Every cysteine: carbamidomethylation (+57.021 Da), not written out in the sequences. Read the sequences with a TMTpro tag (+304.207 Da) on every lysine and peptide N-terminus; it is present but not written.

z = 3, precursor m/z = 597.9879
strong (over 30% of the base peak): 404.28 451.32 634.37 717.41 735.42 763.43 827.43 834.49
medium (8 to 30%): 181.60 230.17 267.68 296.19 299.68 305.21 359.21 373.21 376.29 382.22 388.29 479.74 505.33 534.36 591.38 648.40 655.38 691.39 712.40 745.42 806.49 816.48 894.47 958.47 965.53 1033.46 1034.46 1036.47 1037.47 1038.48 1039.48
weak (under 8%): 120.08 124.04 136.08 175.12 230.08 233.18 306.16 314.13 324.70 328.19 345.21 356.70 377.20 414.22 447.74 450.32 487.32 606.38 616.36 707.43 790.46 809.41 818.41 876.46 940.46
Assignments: y1 +K at 451.32, y2^2+ +M[+15.9949] at 299.68, y3 +G at 655.38, y3^2+ at 328.19, y4 +G at 712.40, y4^2+ at 356.70, y5 +N[+0.9840] at 827.43, y5^2+ at 414.22, y6 +M at 958.47, y6^2+ at 479.74, b1 +V at 404.28, b2 +T at 505.33, b3 +E at 634.37, b4 +T at 735.42, b5 +V at 834.49, b6 +M at 965.53, y2-64 at 534.36, y2-64^2+ at 267.68, y3-64 at 591.38, y3-64^2+ at 296.19, y4-64 at 648.40, y4-64^2+ at 324.70, y5-64 at 763.43, y5-64^2+ at 382.22, y6-64 at 894.47, y6-64^2+ at 447.74, b2-18 at 487.32, b3-18 at 616.36, b4-18 at 717.41, b5-18 at 816.48, a1 at 376.29, a3 at 606.38, a4 at 707.43, a5 at 806.49, int. N[+0.9840]GG at 230.08, whole tag at 305.21
Match: VTETVMN[+0.9840]GGM[+15.9949]K
Match confidence: confident
Alternative assignments: none found
PTMs: deamidation on N7 and oxidation on M10 | Calculated monoisotopic mass: 1790.9404 Da | Mass error: +0.8 ppm | Intensity explained: 76% | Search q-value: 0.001 | Source protein: Serine/threonine-protein phosphatase 6 regulatory subunit 3 (Ppp6r3, Q922D4) | Precursor neutral mass: 1790.942 Da | Order not shown by the fragments: none

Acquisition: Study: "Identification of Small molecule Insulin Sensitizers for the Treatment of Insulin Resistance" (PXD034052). Sample source (organism): Mus musculus. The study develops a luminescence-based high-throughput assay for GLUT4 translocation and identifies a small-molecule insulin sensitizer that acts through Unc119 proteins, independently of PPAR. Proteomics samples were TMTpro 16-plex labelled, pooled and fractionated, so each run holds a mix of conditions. Conditions of this sample: multiplex: pooled TMTpro-16plex channels of mixed experimental conditions. Proteolysis: trypsin. MS2 spectra: HCD, acquired on Orbitrap Eclipse.